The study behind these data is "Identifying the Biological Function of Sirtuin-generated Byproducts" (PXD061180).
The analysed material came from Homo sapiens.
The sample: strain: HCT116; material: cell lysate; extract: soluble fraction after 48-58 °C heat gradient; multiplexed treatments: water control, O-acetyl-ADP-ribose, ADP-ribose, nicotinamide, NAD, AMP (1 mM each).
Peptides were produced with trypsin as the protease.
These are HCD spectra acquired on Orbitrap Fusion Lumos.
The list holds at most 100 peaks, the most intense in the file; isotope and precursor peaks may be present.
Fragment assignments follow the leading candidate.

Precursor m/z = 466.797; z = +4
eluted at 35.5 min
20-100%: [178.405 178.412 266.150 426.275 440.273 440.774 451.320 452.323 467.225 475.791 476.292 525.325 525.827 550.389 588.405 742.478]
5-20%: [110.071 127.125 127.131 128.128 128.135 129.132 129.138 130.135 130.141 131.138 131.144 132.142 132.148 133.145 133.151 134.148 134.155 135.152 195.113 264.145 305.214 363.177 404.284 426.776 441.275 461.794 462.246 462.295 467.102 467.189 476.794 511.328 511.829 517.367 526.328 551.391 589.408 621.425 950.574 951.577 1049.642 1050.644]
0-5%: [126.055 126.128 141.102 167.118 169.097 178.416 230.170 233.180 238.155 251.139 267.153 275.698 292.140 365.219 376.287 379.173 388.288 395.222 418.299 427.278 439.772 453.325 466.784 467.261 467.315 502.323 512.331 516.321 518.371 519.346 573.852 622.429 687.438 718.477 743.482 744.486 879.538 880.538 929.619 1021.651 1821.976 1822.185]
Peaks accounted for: 451.320 (y(1) +K[TMTpro]); 550.389 (y(2) +V); 275.698 (y(2)²⁺); 621.425 (y(3) +A); 718.477 (y(4) +P); 404.284 (b(1) +[TMTpro]-V); 517.367 (b(2) +L); 588.405 (b(3) +A); 742.478 (b(5) +PG); 879.538 (b(6) +H); 440.273 (b(6)²⁺); 950.574 (b(7) +A); 475.791 (b(7)²⁺); 1049.642 (b(8) +V); 525.325 (b(8)²⁺); 573.852 (b(9)²⁺ +P); 516.321 (b(8)-H2O²⁺); 376.287 (a(1)); 1021.651 (a(8)); 462.295 (prec-H2O⁴⁺); 141.102 (AP-CO internal); 167.118 (PP-CO internal); 169.097 (AP internal); 195.113 (PP internal); 266.150 (PPA internal); 292.140 (PGH internal); 363.177 (APGH internal); 365.219 (AVPP internal); 462.246 (PGHAV internal); 110.071 (immonium H); 305.214 (tag ion); 126.128 (tag reporter); 127.125 (tag reporter); 127.131 (tag reporter); 128.128 (tag reporter); 128.135 (tag reporter); 129.132 (tag reporter); 129.138 (tag reporter); 130.135 (tag reporter); 130.141 (tag reporter); 131.138 (tag reporter); 131.144 (tag reporter); 132.142 (tag reporter); 132.148 (tag reporter); 133.145 (tag reporter); 133.151 (tag reporter); 134.148 (tag reporter); 134.155 (tag reporter); 135.152 (tag reporter); 267.153 (PPA internal 13C); 440.774 (b(6)²⁺ 13C); 441.275 (b(6)²⁺ 13C2); 452.323 (y(1) 13C); 453.325 (y(1) 13C2); 476.292 (b(7)²⁺ 13C); 476.794 (b(7)²⁺ 13C2); 518.371 (b(2) 13C); 525.827 (b(8)²⁺ 13C); 526.328 (b(8)²⁺ 13C2); 551.391 (y(2) 13C); 589.408 (b(3) 13C); 622.429 (y(3) 13C); 743.482 (b(5) 13C); 744.486 (b(5) 13C2); 880.538 (b(6) 13C); 951.577 (b(7) 13C); 1050.644 (b(8) 13C)
Top hit: [TMTpro]-VLAPGHAVPPAVK[TMTpro] (high, 99%)
PTMs: a TMTpro tag on the N-terminus and a TMTpro tag on K13
Intensity explained: 76%
Bonds covered: 11 of 12
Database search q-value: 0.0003
Neutral mass: 1863.159 Da
Peptide ends: one end was not made by the enzyme
Order taken from the database: P4-G5